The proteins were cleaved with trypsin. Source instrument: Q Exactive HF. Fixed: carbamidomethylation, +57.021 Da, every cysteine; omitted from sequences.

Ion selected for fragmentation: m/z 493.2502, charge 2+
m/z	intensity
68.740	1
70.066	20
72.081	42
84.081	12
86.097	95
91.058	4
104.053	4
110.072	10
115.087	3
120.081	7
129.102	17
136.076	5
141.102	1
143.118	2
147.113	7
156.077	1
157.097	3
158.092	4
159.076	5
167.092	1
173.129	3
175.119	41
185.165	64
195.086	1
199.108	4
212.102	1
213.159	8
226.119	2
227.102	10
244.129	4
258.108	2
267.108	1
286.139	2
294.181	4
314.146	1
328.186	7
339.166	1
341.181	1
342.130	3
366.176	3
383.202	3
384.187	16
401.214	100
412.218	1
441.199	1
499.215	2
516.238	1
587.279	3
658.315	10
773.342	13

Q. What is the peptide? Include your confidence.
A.
#1 LVDAADPER, 99%

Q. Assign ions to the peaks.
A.
y1+	175.119
y3+	401.214
y4+	516.238
y5+	587.279
y6+	658.315
y7+	773.342
b2+	213.159
b3+	328.186
y1-NH3+	158.092
y3-H2O+	383.202
y3-NH3+	384.187
y4-NH3+	499.215
a2+	185.165
internal PE-CO	199.108
internal PE	227.102
internal DAA	258.108
internal VDA	286.139
internal DPE	342.130
immonium P	70.066
immonium V	72.081
immonium L/I	86.097